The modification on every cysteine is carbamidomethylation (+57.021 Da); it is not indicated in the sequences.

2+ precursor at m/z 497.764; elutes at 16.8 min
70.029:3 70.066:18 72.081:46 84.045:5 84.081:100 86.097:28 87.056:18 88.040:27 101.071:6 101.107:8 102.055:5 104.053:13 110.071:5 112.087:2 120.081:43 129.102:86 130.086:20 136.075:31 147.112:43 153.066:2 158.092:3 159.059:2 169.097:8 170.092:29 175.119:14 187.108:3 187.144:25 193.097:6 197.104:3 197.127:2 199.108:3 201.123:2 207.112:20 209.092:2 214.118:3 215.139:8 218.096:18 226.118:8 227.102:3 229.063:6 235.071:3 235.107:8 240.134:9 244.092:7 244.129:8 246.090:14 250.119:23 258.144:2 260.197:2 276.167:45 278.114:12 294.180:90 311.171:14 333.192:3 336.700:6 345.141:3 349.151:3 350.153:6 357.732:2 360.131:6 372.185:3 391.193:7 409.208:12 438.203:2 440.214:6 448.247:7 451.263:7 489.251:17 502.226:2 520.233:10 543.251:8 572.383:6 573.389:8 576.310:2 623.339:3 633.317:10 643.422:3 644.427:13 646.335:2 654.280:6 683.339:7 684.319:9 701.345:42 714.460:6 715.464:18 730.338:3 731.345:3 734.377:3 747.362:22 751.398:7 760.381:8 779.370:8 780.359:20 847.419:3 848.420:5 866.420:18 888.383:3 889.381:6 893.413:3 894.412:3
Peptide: KDQTIDFK
Match confidence: 99%
Mods: none; Molecular formula: C44H71N11O15; Matched intensity: 48%; Source protein: PDZ domain-containing protein (NEZAVI_LOCUS4292, A0A9P0EEW2); Position in protein: 207-214; Observed mass: 993.513 Da; Residues the ladder does not order: T4-I5
Assigned peaks: 84.045 = Q-NH3 immonium, 84.081 = K-NH3 immonium, 86.097 = L/I immonium, 88.040 = D immonium, 101.071 = Q immonium, 101.107 = a1+, 120.081 = F immonium, 129.102 = y1-H2O+, 130.086 = y1-NH3+, 147.112 = y1+, 226.118 = b2-H2O+, 227.102 = b2-NH3+, 244.129 = b2+, 294.180 = y2+, 345.141 = int DQT, 372.185 = b3+, 391.193 = y3-H2O+, 409.208 = y3+, 489.251 = precursor-NH3++, 623.339 = y5+, 683.339 = b6-H2O+, 684.319 = b6-NH3+, 701.345 = b6+, 734.377 = y6-NH3+, 751.398 = y6+, 848.420 = b7+, 866.420 = y7+

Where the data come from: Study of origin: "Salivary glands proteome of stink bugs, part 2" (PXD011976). Organism(s): Nezara viridula. Recorded for this sample: material: salivary glands; sex and stage: mature female; extract: soluble protein extract, trypsin digest. Enzymatic digestion was performed using trypsin. Instrument | Q Exactive Plus.